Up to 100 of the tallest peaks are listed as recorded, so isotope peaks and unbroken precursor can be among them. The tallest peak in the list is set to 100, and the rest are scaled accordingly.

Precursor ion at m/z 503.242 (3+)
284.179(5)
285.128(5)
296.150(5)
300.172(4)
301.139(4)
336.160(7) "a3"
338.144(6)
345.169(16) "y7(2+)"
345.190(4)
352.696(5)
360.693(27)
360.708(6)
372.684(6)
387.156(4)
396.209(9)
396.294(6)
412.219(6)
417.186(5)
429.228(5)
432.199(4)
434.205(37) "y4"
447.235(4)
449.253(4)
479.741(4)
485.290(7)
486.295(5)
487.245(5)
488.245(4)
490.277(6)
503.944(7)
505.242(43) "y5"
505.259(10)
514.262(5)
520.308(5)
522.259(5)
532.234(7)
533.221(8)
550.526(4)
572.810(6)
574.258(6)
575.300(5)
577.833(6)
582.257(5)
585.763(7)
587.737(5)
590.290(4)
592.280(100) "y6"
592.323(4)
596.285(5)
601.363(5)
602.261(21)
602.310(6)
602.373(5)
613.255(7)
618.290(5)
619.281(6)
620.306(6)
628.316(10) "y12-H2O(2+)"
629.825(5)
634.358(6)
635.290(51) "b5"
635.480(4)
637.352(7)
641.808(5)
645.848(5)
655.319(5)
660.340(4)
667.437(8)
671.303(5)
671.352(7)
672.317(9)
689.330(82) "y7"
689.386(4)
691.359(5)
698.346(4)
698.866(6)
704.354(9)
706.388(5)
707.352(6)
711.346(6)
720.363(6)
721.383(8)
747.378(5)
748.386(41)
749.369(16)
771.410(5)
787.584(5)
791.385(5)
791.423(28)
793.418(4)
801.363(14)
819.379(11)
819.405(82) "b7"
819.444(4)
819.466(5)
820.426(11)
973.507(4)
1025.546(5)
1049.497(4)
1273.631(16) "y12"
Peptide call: SFERDIAPSAGSDR (very likely)
PTMs: none | Chemical formula: C62H98N20O24 | Monoisotopic mass: 1506.7063 Da | Share of listed intensity explained: 42% | Bonds covered: 6 of 13 | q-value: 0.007 | Measured neutral mass: 1506.704 Da

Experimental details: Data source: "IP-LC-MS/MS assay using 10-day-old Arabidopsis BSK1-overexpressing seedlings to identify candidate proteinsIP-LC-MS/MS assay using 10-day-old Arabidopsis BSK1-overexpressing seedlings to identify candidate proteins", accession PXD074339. Biological source: Arabidopsis thaliana. Sample details: material: seedlings; time: 10 days; extract: anti-GFP immunoprecipitation. Proteolysis was carried out with trypsin. The fragmentation method was CID, and the measurements were made on timsTOF Pro.